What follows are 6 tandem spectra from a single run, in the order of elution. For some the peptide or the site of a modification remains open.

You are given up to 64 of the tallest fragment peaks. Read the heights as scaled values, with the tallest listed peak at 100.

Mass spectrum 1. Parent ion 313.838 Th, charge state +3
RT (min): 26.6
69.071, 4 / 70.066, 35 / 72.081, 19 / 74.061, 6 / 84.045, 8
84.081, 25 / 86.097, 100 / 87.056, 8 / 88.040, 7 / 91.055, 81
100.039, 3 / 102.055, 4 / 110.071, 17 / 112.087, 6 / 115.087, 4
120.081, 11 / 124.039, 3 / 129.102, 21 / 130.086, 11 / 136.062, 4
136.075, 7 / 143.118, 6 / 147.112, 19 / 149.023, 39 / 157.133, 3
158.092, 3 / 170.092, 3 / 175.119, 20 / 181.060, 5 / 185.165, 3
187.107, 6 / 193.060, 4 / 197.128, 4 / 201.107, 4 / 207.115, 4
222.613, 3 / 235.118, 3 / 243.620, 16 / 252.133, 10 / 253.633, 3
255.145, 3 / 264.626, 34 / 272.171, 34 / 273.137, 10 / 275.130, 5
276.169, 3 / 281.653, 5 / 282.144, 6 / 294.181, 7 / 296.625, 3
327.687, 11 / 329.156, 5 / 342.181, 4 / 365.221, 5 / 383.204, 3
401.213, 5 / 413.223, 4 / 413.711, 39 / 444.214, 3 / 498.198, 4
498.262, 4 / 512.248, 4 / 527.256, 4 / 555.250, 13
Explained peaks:
mz,ion
70.066,P immonium
84.045,E-18 immonium
86.097,L/I immonium
88.040,D immonium
102.055,E immonium
112.087,R-17 immonium
143.118,a(2)
158.092,y(1)-17
175.119,y(1)
201.107,y(3)(2+)
255.145,y(2)-17
272.171,y(2)
327.687,y(5)(2+)
329.156,GDR internal
383.204,y(3)-18
401.213,y(3)
413.711,y(7)(2+)
498.262,y(4)
Match: LGDRPEPR [99%]
Elemental formula: C39H66N14O13; Protein: Junctophilin-3 (Jph3, Q9ET77)

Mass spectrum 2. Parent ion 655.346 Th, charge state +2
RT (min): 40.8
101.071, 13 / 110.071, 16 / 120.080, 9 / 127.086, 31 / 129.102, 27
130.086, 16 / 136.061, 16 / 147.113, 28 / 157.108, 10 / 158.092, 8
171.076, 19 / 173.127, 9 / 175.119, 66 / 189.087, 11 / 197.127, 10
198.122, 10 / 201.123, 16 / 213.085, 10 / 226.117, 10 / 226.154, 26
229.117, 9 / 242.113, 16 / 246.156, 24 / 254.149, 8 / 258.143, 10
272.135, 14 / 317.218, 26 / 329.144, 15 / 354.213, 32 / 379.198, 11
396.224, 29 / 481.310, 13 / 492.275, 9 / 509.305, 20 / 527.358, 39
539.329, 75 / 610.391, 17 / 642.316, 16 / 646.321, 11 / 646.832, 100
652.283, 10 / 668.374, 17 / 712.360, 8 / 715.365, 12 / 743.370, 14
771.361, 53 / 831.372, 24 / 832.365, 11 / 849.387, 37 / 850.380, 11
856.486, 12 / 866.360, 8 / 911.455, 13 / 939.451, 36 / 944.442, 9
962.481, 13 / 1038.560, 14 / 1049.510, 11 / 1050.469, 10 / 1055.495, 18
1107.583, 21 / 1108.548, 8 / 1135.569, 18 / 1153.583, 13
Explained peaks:
mz,ion
101.071,Q immonium
157.108,y(1)-18
158.092,y(1)-17
175.119,y(1)
272.135,b(2)
354.213,y(3)-17
539.329,y(5)
642.316,b(5)
646.832,prec-17(2+)
668.374,y(6)
743.370,a(6)
771.361,b(6)
911.455,a(8)
939.451,b(8)
1038.560,y(9)
1107.583,a(10)
1135.569,b(10)
1153.583,y(10)
Match: RDLQEEPAPVR [99%]
Elemental formula: C55H92N18O19; Protein: Leucine-rich PPR motif-containing protein, mitochondrial (Lrpprc, Q6PB66)

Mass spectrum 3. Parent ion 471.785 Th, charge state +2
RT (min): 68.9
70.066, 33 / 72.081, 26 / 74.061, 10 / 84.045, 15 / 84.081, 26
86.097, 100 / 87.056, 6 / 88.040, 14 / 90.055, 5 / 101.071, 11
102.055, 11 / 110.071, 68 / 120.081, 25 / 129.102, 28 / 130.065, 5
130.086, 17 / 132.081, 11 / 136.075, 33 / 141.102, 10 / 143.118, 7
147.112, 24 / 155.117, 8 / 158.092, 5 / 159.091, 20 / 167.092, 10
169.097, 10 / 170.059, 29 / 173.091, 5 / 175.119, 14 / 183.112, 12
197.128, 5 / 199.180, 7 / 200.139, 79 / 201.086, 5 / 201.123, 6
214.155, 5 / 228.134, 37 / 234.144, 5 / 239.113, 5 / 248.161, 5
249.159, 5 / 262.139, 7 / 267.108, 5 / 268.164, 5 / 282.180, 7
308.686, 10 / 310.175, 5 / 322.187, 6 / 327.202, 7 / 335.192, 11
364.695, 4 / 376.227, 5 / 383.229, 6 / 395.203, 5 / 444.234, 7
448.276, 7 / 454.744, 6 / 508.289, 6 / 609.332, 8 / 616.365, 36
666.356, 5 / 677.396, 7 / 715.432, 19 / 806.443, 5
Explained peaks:
mz,ion
70.066,P immonium
72.081,V immonium
74.061,T immonium
84.081,K-17 immonium
86.097,L/I immonium
87.056,a(1)
129.102,y(1)-18
130.086,y(1)-17
141.102,PA-28 internal
147.112,y(1)
169.097,PA internal
197.128,VP internal
200.139,a(2)
228.134,b(2)
234.144,y(2)
268.164,VPA internal
282.180,PAL internal
308.686,y(6)(2+)
310.175,b(3)-17
327.202,b(3)
335.192,y(3)
383.229,PALT internal
448.276,y(4)
616.365,y(6)
715.432,y(7)
Match: NIVPALTSK [99%]
Elemental formula: C42H75N11O13; Protein: ATP-dependent (S)-NAD(P)H-hydrate dehydratase (Naxd, Q9CZ42)

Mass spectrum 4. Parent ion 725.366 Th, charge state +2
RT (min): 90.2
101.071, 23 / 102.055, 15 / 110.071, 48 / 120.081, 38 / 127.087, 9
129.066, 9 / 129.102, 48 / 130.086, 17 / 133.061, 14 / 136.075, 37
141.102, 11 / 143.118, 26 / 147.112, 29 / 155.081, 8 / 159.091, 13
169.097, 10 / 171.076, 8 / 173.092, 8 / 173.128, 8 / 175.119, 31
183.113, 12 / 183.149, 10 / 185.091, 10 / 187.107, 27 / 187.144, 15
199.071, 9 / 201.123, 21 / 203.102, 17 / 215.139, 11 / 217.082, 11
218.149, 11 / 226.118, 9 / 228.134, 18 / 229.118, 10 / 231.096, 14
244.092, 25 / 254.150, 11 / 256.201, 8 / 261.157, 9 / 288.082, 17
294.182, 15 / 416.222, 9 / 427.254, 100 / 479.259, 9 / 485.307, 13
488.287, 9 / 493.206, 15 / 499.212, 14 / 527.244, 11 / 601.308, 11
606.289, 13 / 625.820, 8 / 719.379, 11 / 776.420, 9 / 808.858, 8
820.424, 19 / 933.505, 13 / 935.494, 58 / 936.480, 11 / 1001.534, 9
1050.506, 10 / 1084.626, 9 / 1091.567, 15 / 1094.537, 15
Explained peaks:
mz,ion
101.071,Q immonium
102.055,E immonium
129.102,y(1)-18
130.086,y(1)-17
147.112,y(1)
201.123,y(2)-17
203.102,a(2)
218.149,y(2)
231.096,b(2)
493.206,y(4)
499.212,b(5)-18
601.308,y(11)-18(2+)
606.289,y(5)
719.379,y(6)
820.424,y(7)
933.505,y(8)
1091.567,y(10)
Match: TEQGTLTLLC(cam)DAK [99%]
Elemental formula: C60H104N16O23S; Protein: Elongator complex protein 6 (Elp6, Q8BK75)

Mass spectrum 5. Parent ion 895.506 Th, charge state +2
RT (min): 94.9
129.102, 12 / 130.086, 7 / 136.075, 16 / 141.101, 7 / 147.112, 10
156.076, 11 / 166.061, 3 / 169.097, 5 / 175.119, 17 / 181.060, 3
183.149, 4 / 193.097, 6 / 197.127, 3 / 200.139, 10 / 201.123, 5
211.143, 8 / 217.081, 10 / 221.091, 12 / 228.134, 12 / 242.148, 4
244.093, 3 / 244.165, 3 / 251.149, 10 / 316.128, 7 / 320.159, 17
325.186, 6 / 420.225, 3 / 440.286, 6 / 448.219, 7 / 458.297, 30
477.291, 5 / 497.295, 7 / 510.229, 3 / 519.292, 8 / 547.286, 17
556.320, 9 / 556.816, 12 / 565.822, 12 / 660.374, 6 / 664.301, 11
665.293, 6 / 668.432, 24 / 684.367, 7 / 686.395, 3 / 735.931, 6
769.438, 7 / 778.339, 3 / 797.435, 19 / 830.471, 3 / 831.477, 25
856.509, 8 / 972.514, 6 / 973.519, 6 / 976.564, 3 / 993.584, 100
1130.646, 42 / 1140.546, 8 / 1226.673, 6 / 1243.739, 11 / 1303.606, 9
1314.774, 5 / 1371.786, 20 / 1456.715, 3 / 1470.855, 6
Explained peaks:
mz,ion
136.075,Y immonium
175.119,y(1)
193.097,a(2)
197.127,PV internal
221.091,b(2)
228.134,VGA internal
242.148,IQ internal
251.149,IH internal
320.159,b(3)
325.186,QPV internal
497.295,y(9)(2+)
519.292,a(6)
547.286,b(6)
556.320,y(5)
565.822,y(10)(2+)
660.374,b(7)
684.367,y(6)
686.395,y(13)(2+)
735.931,y(14)(2+)
769.438,a(8)
797.435,b(8)
976.564,y(9)-17
993.584,y(9)
1130.646,y(10)
1243.739,y(11)
1314.774,y(12)
1371.786,y(13)
1470.855,y(14)
Match: GYVVGAIHPVIQPVGQR [99%]
Elemental formula: C82H132N24O21; Protein: Raftlin-2 (Rftn2, Q8CHX7)

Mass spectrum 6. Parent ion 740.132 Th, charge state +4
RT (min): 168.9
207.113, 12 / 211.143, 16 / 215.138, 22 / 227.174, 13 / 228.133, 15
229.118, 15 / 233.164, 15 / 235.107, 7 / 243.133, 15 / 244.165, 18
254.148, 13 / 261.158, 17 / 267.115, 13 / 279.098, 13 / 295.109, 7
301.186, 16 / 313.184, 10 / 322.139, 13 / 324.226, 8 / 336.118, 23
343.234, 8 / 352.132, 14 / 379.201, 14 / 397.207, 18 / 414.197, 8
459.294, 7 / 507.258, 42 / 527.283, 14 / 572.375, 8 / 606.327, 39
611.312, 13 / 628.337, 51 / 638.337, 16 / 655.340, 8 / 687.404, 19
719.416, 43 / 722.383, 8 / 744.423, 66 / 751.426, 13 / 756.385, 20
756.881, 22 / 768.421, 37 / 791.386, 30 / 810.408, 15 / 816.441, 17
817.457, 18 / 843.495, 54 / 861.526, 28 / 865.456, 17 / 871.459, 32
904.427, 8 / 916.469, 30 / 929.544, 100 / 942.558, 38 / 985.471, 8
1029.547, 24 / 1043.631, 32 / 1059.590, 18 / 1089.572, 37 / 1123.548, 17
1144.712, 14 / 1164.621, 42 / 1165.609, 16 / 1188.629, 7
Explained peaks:
mz,ion
207.113,a(2)
228.133,VGA internal
235.107,b(2)
322.139,b(3)
324.226,PII internal
379.201,y(3)
507.258,y(5)
606.327,y(6)
719.416,y(7)
865.456,b(8)
929.544,y(9)
1089.572,y(10)
1123.548,b(11)
1188.629,y(11)
Match: YASILM(ox)GISNGVGTLSGMVC(cam)PIIVGAMTK at M+1 [80%]; or YASILM(ox)GISDGVGTLSGMVC(cam)PIIVGAMTK [5%]
More than one sequence is compatible with the scan.

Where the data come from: The sample material stems from Mus musculus. Sample details: genotype: wild type. Proteins were cut into peptides with trypsin. The mass spectrometer used was Q Exactive Plus, with HCD as the fragmentation method.